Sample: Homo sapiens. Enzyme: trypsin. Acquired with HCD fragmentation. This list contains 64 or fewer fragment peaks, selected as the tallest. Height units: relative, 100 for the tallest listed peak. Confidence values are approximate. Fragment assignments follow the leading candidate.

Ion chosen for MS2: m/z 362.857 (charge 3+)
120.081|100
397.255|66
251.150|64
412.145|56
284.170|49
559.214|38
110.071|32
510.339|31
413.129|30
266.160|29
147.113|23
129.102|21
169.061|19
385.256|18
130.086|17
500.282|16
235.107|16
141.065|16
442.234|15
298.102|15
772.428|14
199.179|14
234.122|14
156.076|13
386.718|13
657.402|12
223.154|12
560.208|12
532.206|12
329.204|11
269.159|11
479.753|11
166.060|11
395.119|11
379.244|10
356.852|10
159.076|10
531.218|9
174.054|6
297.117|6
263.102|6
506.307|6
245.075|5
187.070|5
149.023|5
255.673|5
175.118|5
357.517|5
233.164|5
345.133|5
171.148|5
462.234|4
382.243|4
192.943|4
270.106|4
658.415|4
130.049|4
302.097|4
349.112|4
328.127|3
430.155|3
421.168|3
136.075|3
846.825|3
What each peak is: 120.081 -> immonium F; 397.255 -> y3; 251.150 -> LH internal; 412.145 -> b4-H2O; 284.170 -> y2; 559.214 -> b5-H2O; 110.071 -> immonium H; 510.339 -> y4; 413.129 -> b4-NH3; 266.160 -> y2-H2O; 147.113 -> y1; 129.102 -> y1-H2O; 169.061 -> b2-NH3; 130.086 -> y1-NH3; 235.107 -> DF-CO internal; 442.234 -> y7-H2O++; 298.102 -> b3-NH3; 772.428 -> y6; 386.718 -> y6++; 657.402 -> y5; 223.154 -> LH-CO internal; 329.204 -> y5++; 479.753 -> y8++; 379.244 -> y3-H2O; 356.852 -> precursor-H2O+++; 159.076 -> GE-CO internal; 297.117 -> b3-H2O; 263.102 -> DF internal; 245.075 -> ED internal; 187.070 -> GE internal; 255.673 -> y4++; 302.097 -> GED internal; 430.155 -> b4
Putative peptide: QGEDFLLHK
Conf.: 99%
Runners-up: none in contention
Modifications: none
Monoisotopic mass: 1085.5506 Da
Explained intensity: 76%
Backbone bonds with an ion: 7 of 8